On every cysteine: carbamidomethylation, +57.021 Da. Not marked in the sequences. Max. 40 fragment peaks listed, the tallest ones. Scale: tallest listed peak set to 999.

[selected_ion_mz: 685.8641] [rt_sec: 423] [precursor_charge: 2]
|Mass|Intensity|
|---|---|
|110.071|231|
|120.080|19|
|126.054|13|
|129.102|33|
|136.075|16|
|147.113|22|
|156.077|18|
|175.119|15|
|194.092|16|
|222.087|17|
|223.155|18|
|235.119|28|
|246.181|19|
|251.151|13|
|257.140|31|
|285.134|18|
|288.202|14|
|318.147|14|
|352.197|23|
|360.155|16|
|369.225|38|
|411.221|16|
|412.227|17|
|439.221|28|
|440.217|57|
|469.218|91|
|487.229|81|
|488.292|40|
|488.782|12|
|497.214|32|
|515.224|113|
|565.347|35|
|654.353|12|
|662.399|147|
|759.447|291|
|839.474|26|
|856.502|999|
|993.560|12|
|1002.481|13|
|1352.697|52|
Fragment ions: 175.119 y1 +R; 369.225 y3 +PP; 565.347 y5 +PV; 662.399 y6 +P; 759.447 y7 +P; 856.502 y8 +P; 993.560 y9 +H; 515.224 b4; 352.197 y3-NH3; 839.474 y8-NH3; 360.155 b3-H2O; 497.214 b4-H2O; 487.229 a4; 235.119 int HP; 257.140 int FH-CO; 285.134 int FH; 110.071 H immonium; 120.080 F immonium
Best hit: ETFHPPPPVPPR, 0.99
Modified residues: none
Calculated mass: 1369.7143 Da
Error: -0.5 ppm
Bond coverage: 7 of 11
Neutral mass: 1369.714 Da
Residues whose order the peaks leave open: E1-F3, P8-V9

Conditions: Recorded for this sample: material: cells. Digestion: trypsin. Measurements were performed with Orbitrap Fusion Lumos as the instrument.